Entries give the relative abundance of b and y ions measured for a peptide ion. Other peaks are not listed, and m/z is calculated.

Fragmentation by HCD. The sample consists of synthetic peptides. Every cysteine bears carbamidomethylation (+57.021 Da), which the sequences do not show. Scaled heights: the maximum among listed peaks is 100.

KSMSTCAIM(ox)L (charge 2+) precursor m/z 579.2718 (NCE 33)
(132.102 | 17) <y(1)>
(279.137 | 78) <y(2)>
(347.175 | 4) <b(3)>
(348.146 | 5) <b(6)^2>
(383.665 | 8) <b(7)^2>
(392.221 | 7) <y(3)>
(434.207 | 4) <b(4)>
(535.254 | 7) <b(5)>
(695.285 | 20) <b(6)>
(766.322 | 100) <b(7)>
(879.406 | 79) <b(8)>
(1026.442 | 6) <b(9)>

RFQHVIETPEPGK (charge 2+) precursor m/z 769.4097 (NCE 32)
(147.113 | 10) <y(1)>
(204.134 | 14) <y(2)>
(301.187 | 100) <y(3)>
(304.177 | 1) <b(2)>
(391.227 | 2) <b(6)^2>
(430.230 | 1) <y(4)>
(432.235 | 2) <b(3)>
(455.748 | 4) <b(7)^2>
(506.272 | 6) <b(8)^2>
(527.282 | 13) <y(5)>
(554.799 | 2) <b(9)^2>
(569.294 | 5) <b(4)>
(619.320 | 5) <b(10)^2>
(628.330 | 7) <y(6)>
(667.846 | 1) <b(11)^2>
(668.363 | 10) <b(5)>
(696.357 | 1) <b(12)^2>
(757.373 | 4) <y(7)>
(781.447 | 9) <b(6)>
(870.457 | 3) <y(8)>
(910.489 | 17) <b(7)>
(969.525 | 1) <y(9)>
(1011.537 | 15) <b(8)>
(1106.584 | 1) <y(10)>
(1237.632 | 55) <b(10)>
(1391.707 | 1) <b(12)>

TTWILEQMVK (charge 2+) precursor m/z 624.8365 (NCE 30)
(147.113 | 16) <y(1)>
(203.103 | 20) <b(2)>
(246.181 | 4) <y(2)>
(377.222 | 6) <y(3)>
(389.182 | 15) <b(3)>
(505.280 | 11) <y(4)>
(523.789 | 7) <y(8)^2>
(634.323 | 30) <y(5)>
(747.407 | 100) <y(6)>
(860.491 | 65) <y(7)>
(1046.570 | 58) <y(8)>

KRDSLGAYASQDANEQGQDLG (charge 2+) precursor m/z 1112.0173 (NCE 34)
(189.123 | 11) <y(2)>
(285.203 | 23) <b(2)>
(304.150 | 7) <y(3)>
(400.230 | 41) <b(3)>
(432.209 | 9) <y(4)>
(487.262 | 14) <b(4)>
(489.230 | 6) <y(5)>
(589.302 | 11) <b(11)^2>
(600.346 | 42) <b(5)>
(617.289 | 23) <y(6)>
(646.815 | 39) <b(12)^2>
(657.368 | 33) <b(6)>
(682.334 | 15) <b(13)^2>
(728.405 | 73) <b(7)>
(739.355 | 42) <b(14)^2>
(746.332 | 7) <y(7)>
(803.876 | 53) <b(15)^2>
(867.906 | 34) <b(16)^2>
(891.468 | 81) <b(8)>
(896.416 | 30) <b(17)^2>
(960.446 | 20) <b(18)^2>
(962.505 | 100) <b(9)>
(1017.959 | 55) <b(19)^2>
(1049.537 | 25) <b(10)>
(1074.501 | 7) <b(20)^2>
(1177.596 | 39) <b(11)>
(1292.623 | 82) <b(12)>
(1363.660 | 19) <b(13)>
(1477.703 | 14) <b(14)>

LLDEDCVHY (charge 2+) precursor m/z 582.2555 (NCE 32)
(182.081 | 4) <y(1)>
(227.175 | 19) <b(2)>
(319.140 | 89) <y(2)>
(342.202 | 8) <b(3)>
(418.208 | 9) <y(3)>
(578.239 | 13) <y(4)>
(693.266 | 17) <y(5)>
(822.309 | 20) <y(6)>
(937.336 | 100) <y(7)>
(1050.420 | 27) <y(8)>

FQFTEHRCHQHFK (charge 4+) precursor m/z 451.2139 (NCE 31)
(147.113 | 62) <y(1)>
(276.134 | 33) <b(2)>
(294.181 | 39) <y(2)>
(383.854 | 6) <y(8)^3>
(428.698 | 6) <y(6)^2>
(431.240 | 18) <y(3)>
(460.551 | 26) <y(10)^3>
(506.748 | 17) <y(7)^2>
(509.574 | 55) <y(11)^3>
(559.299 | 5) <y(4)>
(575.278 | 69) <y(8)^2>
(639.799 | 44) <y(9)^2>
(690.323 | 100) <y(10)^2>
(763.857 | 8) <y(11)^2>

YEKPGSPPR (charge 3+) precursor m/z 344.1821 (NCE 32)
(175.119 | 22) <y(1)>
(185.116 | 5) <y(3)^2>
(272.172 | 30) <y(2)>
(293.113 | 3) <b(2)>
(305.669 | 21) <y(6)^2>
(369.224 | 32) <y(3)>
(369.716 | 3) <y(7)^2>
(456.257 | 10) <y(4)>
(513.278 | 32) <y(5)>
(610.331 | 100) <y(6)>

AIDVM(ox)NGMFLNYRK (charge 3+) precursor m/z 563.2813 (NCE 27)
(147.113 | 25) <y(1)>
(185.128 | 24) <b(2)>
(300.155 | 9) <b(3)>
(514.771 | 6) <y(8)^2>
(571.792 | 6) <y(9)^2>
(580.320 | 9) <y(4)>
(645.310 | 24) <y(10)^2>
(693.404 | 8) <y(5)>
(694.844 | 42) <y(11)^2>
(752.358 | 100) <y(12)^2>
(840.473 | 6) <y(6)>
(971.513 | 4) <y(7)>
(1028.535 | 6) <y(8)>
(1142.578 | 7) <y(9)>

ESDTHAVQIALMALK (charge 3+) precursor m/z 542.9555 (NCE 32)
(147.113 | 34) <y(1)>
(217.082 | 4) <b(2)>
(260.197 | 24) <y(2)>
(331.234 | 27) <y(3)>
(462.274 | 53) <y(4)>
(575.359 | 76) <y(5)>
(646.396 | 100) <y(6)>
(648.379 | 7) <y(12)^2>
(740.321 | 17) <b(7)>
(749.408 | 12) <y(14)^2>
(759.480 | 52) <y(7)>
(868.380 | 17) <b(8)>
(887.538 | 15) <y(8)>

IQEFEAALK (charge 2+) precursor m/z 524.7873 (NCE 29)
(147.113 | 6) <y(1)>
(242.150 | 38) <b(2)>
(260.197 | 7) <y(2)>
(331.234 | 7) <y(3)>
(339.695 | 3) <y(6)^2>
(371.193 | 5) <b(3)>
(402.271 | 11) <y(4)>
(468.245 | 9) <y(8)^2>
(531.314 | 9) <y(5)>
(678.382 | 26) <y(6)>
(807.425 | 100) <y(7)>
(935.483 | 26) <y(8)>